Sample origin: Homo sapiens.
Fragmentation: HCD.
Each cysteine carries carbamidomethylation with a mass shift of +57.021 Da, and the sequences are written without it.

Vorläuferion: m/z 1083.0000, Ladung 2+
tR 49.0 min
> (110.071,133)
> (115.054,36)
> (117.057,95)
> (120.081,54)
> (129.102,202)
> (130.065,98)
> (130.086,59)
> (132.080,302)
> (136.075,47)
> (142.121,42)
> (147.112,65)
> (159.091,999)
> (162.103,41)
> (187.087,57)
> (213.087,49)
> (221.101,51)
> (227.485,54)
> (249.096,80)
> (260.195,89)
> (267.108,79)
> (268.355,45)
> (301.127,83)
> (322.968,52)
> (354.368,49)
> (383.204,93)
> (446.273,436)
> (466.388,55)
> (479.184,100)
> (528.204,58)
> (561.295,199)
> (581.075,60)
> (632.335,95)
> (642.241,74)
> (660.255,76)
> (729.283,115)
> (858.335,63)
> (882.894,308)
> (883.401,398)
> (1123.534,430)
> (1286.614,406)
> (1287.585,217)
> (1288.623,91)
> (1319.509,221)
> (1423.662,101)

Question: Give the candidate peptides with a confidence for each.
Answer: ITWPDEHYSEFQADWLK
Reliability: confident, 99%
Runners-up: none

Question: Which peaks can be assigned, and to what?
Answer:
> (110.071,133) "H immonium"
> (115.054,36) "?"
> (117.057,95) "?"
> (120.081,54) "F immonium"
> (129.102,202) "y_1-18"
> (130.065,98) "?"
> (130.086,59) "y_1-17"
> (132.080,302) "?"
> (136.075,47) "Y immonium"
> (142.121,42) "?"
> (147.112,65) "y_1"
> (159.091,999) "W immonium"
> (162.103,41) "?"
> (187.087,57) "?"
> (213.087,49) "int. PD"
> (221.101,51) "?"
> (227.485,54) "?"
> (249.096,80) "int. EH-18"
> (260.195,89) "y_2"
> (267.108,79) "int. EH"
> (268.355,45) "?"
> (301.127,83) "int. HY"
> (322.968,52) "?"
> (354.368,49) "?"
> (383.204,93) "b_3-18"
> (446.273,436) "y_3"
> (466.388,55) "?"
> (479.184,100) "int. PDEH"
> (528.204,58) "int. WPDE"
> (561.295,199) "y_4"
> (581.075,60) "?"
> (632.335,95) "y_5"
> (642.241,74) "?"
> (660.255,76) "?"
> (729.283,115) "int. PDEHYS"
> (858.335,63) "?"
> (882.894,308) "y_14^2+"
> (883.401,398) "y_14^2+ iso1"
> (1123.534,430) "y_9"
> (1286.614,406) "?"
> (1287.585,217) "?"
> (1288.623,91) "?"
> (1319.509,221) "?"
> (1423.662,101) "y_11"